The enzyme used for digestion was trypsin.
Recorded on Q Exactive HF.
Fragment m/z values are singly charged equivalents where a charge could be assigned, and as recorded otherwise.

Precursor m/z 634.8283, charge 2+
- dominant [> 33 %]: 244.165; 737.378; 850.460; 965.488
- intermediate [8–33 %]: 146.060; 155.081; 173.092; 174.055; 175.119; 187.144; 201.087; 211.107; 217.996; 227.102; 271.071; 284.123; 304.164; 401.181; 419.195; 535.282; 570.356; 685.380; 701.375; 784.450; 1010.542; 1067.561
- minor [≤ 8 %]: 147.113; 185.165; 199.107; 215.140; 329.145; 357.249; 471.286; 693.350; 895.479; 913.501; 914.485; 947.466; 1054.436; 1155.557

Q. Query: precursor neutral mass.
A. M = (m/z − 1.00728) × 2 = 1267.642 Da.

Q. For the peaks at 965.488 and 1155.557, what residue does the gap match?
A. Observed 190.069, residue mass 190.074, matched to tryptophan (W) with oxidation to kynurenine.

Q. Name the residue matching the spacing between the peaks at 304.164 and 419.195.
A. A difference of 115.031 is observed; it matches aspartate (D), residue mass 115.027.

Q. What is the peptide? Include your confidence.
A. LW[+3.9949]DLTTGTTTR
How sure: strong
Other candidates: -

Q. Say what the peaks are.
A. 175.119 [y1] | 535.282 [y5] | 737.378 [y7] | 850.460 [y8] | 965.488 [y9] | 1155.557 [y10] | 304.164 [b2] | 419.195 [b3] | 401.181 [b3-H2O] | 187.144 [internal-LT-CO] | 215.140 [internal-LT]

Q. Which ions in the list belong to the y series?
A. y1, y5, y7, y8, y9 and y10.

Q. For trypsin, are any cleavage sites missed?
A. Count: 0.

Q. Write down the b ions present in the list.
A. b2 and b3.